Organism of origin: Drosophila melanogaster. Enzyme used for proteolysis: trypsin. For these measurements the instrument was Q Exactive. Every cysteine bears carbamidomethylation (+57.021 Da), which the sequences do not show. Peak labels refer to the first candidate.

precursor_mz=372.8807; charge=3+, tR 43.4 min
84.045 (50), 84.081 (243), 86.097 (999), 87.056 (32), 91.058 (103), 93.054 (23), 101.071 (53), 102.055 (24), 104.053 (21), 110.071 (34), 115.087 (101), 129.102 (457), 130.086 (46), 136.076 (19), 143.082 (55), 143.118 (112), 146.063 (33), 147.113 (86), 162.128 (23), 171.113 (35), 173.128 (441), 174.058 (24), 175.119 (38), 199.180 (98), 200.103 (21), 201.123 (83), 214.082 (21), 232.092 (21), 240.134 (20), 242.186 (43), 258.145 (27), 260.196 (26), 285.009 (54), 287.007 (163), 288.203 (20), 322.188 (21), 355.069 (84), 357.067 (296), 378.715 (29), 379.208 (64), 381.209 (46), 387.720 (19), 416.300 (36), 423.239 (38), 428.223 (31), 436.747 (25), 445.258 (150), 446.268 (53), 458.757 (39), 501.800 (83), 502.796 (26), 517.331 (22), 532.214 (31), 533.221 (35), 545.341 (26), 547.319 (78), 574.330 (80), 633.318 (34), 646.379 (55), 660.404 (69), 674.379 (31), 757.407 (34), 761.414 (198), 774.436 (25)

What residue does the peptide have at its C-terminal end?
Lysine [K].

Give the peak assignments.
y(1) 147.11 | y(2) 260.20 | y(4) 517.33 | y(5) 646.38 | y(6) 774.44 | y(6)++ 387.72 | y(7)++ 423.24 | y(8)++ 458.76 | b(2) 201.12 | y(1)-H2O 129.10 | y(1)-NH3 130.09 | y(2)-H2O 242.19 | y(6)-NH3 757.41 | y(6)-H2O++ 378.72 | y(6)-NH3++ 379.21 | a(2) 173.13 | imm E-H2O 84.05 | imm K-NH3 84.08 | imm L/I 86.10 | imm Q 101.07 | imm E 102.06

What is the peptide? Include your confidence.
SLAAQEEKIK (confident, 99%)

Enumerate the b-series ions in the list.
b2.